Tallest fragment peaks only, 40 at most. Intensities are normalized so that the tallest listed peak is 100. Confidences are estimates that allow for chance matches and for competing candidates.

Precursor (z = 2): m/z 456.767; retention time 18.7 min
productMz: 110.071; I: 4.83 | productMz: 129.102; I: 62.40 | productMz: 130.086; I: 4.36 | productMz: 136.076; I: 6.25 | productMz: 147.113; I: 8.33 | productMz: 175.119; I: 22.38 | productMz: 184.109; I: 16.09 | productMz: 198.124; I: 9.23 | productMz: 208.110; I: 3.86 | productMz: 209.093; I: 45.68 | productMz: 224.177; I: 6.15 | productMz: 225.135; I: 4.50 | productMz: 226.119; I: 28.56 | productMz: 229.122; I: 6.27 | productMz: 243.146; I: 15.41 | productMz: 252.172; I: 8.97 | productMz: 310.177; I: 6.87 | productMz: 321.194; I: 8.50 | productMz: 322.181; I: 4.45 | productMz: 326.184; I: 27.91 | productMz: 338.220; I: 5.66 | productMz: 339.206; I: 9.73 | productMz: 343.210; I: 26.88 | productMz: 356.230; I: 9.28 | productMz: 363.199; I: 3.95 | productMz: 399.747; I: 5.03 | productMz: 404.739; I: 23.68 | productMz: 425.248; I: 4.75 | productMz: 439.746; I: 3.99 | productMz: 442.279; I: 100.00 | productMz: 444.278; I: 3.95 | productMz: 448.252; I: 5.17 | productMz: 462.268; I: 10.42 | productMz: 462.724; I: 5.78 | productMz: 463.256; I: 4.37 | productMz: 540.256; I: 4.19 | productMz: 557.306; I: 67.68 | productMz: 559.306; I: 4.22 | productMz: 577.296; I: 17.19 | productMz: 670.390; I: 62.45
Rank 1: NKLDVPAR
Probability correct: 99%
Monoisotopic mass: 911.5189 Da
Matched intensity: 58%
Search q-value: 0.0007
Protein match: Large ribosomal subunit protein uL2 (rplB, Q8RIF8)
Protein's organism: Fusobacterium nucleatum
Observed mass: 911.519 Da
Fragment ions:
productMz: 110.071; I: 4.83; annotation: none | productMz: 129.102; I: 62.40; annotation: none | productMz: 130.086; I: 4.36; annotation: none | productMz: 136.076; I: 6.25; annotation: none | productMz: 147.113; I: 8.33; annotation: none | productMz: 175.119; I: 22.38; annotation: y1 | productMz: 184.109; I: 16.09; annotation: none | productMz: 198.124; I: 9.23; annotation: none | productMz: 208.110; I: 3.86; annotation: none | productMz: 209.093; I: 45.68; annotation: none | productMz: 224.177; I: 6.15; annotation: none | productMz: 225.135; I: 4.50; annotation: b2-H2O | productMz: 226.119; I: 28.56; annotation: b2-NH3 | productMz: 229.122; I: 6.27; annotation: none | productMz: 243.146; I: 15.41; annotation: b2 | productMz: 252.172; I: 8.97; annotation: none | productMz: 310.177; I: 6.87; annotation: none | productMz: 321.194; I: 8.50; annotation: none | productMz: 322.181; I: 4.45; annotation: none | productMz: 326.184; I: 27.91; annotation: y3-NH3 | productMz: 338.220; I: 5.66; annotation: b3-H2O | productMz: 339.206; I: 9.73; annotation: b3-NH3 | productMz: 343.210; I: 26.88; annotation: y3 | productMz: 356.230; I: 9.28; annotation: b3 | productMz: 363.199; I: 3.95; annotation: none | productMz: 399.747; I: 5.03; annotation: y7++ | productMz: 404.739; I: 23.68; annotation: none | productMz: 425.248; I: 4.75; annotation: y4-NH3 | productMz: 439.746; I: 3.99; annotation: none | productMz: 442.279; I: 100.00; annotation: y4 | productMz: 444.278; I: 3.95; annotation: none | productMz: 448.252; I: 5.17; annotation: parent-NH3++ | productMz: 462.268; I: 10.42; annotation: none | productMz: 462.724; I: 5.78; annotation: none | productMz: 463.256; I: 4.37; annotation: none | productMz: 540.256; I: 4.19; annotation: none | productMz: 557.306; I: 67.68; annotation: y5 | productMz: 559.306; I: 4.22; annotation: none | productMz: 577.296; I: 17.19; annotation: none | productMz: 670.390; I: 62.45; annotation: y6

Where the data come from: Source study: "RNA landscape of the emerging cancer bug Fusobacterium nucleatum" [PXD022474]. Organism: Fusobacterium nucleatum subsp. nucleatum ATCC 23726. The study maps the RNA landscape of Fusobacterium nucleatum and tests the regulatory sRNA FoxI by proteomics. Total protein or outer membrane fractions were analysed from bacteria carrying an empty vector, a FoxI overexpression plasmid, or a plasmid expressing the mutant FoxI-3C, with a gel region of interest analysed. Recorded for this sample: strain: ATCC 23726. Protein cleavage by trypsin. The instrument in this experiment was Orbitrap Fusion; ions were fragmented by HCD.